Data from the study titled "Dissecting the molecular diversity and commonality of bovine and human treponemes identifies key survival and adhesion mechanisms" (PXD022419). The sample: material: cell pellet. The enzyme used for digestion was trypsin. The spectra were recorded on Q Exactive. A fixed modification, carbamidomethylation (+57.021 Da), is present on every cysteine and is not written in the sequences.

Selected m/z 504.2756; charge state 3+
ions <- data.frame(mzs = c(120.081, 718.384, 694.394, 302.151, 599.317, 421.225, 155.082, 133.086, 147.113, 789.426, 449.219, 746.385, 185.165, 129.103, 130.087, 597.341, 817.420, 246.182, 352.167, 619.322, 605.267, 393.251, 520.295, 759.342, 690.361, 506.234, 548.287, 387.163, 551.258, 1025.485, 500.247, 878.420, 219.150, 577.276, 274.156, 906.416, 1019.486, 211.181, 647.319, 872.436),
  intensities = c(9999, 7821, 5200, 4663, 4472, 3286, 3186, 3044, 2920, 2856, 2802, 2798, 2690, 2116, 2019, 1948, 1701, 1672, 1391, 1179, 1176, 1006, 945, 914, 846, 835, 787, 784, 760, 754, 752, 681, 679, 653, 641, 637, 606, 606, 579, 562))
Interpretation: VIDRDFAPGFFVK
Est. probability: 0.99
Modified residues: none
Error: +4.6 ppm
Share of listed intensity explained: 67%
Bonds covered: 7 of 12
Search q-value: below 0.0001
Protein: NAD(P)-dependent oxidoreductase (ykwC, A0A0B7GUF0)
Labelled peaks: 120.081: immonium F | 129.103: y1-H2O | 130.087: y1-NH3 | 147.113: y1 | 155.082: internal PG | 185.165: a2 | 246.182: y2 | 302.151: internal PGF | 352.167: internal GFF | 387.163: internal DRD | 393.251: y3 | 449.219: internal PGFF | 500.247: internal IDRD | 548.287: internal PGFFV | 597.341: y5 | 599.317: b5 | 694.394: y6 | 746.385: b6 | 789.426: a7 | 817.420: b7